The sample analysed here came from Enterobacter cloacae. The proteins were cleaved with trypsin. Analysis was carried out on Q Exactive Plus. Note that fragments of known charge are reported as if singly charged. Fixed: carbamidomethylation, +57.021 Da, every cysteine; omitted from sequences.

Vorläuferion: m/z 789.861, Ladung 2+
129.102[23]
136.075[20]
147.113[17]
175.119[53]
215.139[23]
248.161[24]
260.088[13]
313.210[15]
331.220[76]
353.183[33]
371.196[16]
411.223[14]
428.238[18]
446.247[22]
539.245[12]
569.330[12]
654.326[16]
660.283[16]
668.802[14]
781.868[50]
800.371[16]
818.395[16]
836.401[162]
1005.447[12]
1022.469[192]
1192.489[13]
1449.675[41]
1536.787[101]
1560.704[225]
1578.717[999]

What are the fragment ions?
m/z 175.119: y1
m/z 215.139: a2
m/z 313.210: y2-H2O
m/z 331.220: y2
m/z 353.183: b3-H2O
m/z 371.196: b3
m/z 428.238: y3-H2O
m/z 446.247: y3
m/z 539.245: b5-H2O
m/z 660.283: y12-NH3 2+
m/z 668.802: y12 2+
m/z 818.395: y7-H2O
m/z 836.401: y7
m/z 1005.447: y9-NH3
m/z 1022.469: y9
m/z 1449.675: y13
m/z 1578.717: precursor

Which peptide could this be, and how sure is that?
ELQADADAFGDDRR
Probability correct: 99%
Other contenders: none

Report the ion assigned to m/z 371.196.
That's b3 at m/z 371.196, in other words the first 3 residues (ELQ), charge 1+.

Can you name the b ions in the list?
b3.

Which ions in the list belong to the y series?
y1, y2, y3, y7, y9, y12 and y13.

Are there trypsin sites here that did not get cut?
It contains 1, located after R13.